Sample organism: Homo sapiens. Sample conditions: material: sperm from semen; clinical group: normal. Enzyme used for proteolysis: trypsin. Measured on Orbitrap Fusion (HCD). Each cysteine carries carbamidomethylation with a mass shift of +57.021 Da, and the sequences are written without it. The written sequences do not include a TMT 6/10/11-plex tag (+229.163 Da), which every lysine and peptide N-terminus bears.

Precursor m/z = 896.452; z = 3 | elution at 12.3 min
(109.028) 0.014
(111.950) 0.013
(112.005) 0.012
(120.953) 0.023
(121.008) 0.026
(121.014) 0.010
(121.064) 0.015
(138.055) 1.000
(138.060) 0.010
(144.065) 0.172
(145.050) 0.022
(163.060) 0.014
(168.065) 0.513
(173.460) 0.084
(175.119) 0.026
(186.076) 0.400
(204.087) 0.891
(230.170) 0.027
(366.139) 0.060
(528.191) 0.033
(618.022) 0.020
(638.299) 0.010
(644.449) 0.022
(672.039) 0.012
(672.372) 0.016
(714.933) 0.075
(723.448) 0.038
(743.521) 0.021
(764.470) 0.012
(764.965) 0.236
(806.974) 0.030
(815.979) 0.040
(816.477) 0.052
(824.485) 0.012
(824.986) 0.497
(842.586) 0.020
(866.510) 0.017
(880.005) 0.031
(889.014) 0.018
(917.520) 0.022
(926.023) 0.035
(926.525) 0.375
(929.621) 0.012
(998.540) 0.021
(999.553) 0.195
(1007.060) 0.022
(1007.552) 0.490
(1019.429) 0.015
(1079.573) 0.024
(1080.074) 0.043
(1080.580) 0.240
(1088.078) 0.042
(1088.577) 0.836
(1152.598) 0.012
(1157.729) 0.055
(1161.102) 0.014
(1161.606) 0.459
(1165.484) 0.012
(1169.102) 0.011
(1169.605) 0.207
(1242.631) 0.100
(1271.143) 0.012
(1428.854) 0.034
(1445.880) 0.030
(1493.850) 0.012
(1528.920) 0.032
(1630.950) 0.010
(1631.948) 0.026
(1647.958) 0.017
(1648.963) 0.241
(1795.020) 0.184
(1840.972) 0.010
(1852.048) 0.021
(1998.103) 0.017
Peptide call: GKVVSVEN[Glycan:HexNAc3Hex3Fuc1]R
Chance of being right: 90%
Modifications: an N-glycan of composition HexNAc3Hex3Fuc1 on N8
Elemental formula: C105[13C]8H193N19[15N]2O52
Theoretical neutral mass: 2686.3313 Da
Bond coverage: 6 of 8
Protein's organism: Homo sapiens
Order not shown by the fragments: G1-K2, V6-E7
Peak identities:
mz,ion
138.06,HexNAc fragment
144.07,HexNAc fragment
168.07,HexNAc-2H2O
175.12,y_1
186.08,HexNAc-H2O
204.09,HexNAc
230.17,whole tag
366.14,HexHexNAc
528.19,Hex2HexNAc
618.02,Y2^3
644.45,b_2
672.04,Y3^3
672.37,Y3^3 iso1
723.45,Y0^2
743.52,b_3
824.99,Y1^2
842.59,b_4
926.53,Y2^2
929.62,b_5
999.55,Y2+Fuc^2
1007.55,Y3^2
1088.58,Y4^2
1157.73,b_7
1169.61,Y5^2
1445.88,Y0
1648.96,Y1
1795.02,Y1+Fuc
1852.05,Y2
1998.10,Y2+Fuc